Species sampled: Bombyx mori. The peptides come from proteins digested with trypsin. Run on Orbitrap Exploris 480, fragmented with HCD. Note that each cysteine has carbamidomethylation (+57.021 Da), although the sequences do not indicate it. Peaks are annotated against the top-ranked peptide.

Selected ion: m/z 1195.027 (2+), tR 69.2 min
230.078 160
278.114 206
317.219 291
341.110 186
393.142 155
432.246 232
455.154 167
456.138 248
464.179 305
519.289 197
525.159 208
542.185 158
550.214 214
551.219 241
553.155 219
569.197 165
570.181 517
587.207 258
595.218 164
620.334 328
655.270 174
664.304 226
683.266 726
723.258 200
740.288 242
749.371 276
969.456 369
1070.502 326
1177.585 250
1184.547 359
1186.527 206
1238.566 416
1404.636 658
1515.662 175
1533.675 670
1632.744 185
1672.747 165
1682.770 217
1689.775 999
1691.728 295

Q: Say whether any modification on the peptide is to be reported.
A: Yes, this peptide has deamidation on N19.

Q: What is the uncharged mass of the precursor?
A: Applying (m/z − 1.00728) × 2 yields 2388.039 Da.

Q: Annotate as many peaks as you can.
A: 317.219 (y3) | 432.246 (y4) | 749.371 (y7) | 969.456 (y9) | 1070.502 (y10) | 1184.547 (y11) | 1404.636 (y13) | 1533.675 (y14) | 1632.744 (y15) | 1689.775 (y16) | 587.207 (b5) | 1515.662 (y14-H2O) | 1672.747 (y16-NH3) | 341.110 (b3-NH3) | 455.154 (b4-H2O) | 456.138 (b4-NH3) | 569.197 (b5-H2O) | 570.181 (b5-NH3) | 683.266 (b6-NH3) | 740.288 (b7-NH3) | 230.078 (int DN) | 278.114 (int YN) | 464.179 (int EGYN)

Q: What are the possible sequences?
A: QDNDNIGVEGYNTGYETSN[Deamidated]GIK (99%)

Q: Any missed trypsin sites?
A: Missed cleavages: none.

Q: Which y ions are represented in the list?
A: y3, y4, y7, y9, y10, y11, y13, y14, y15 and y16.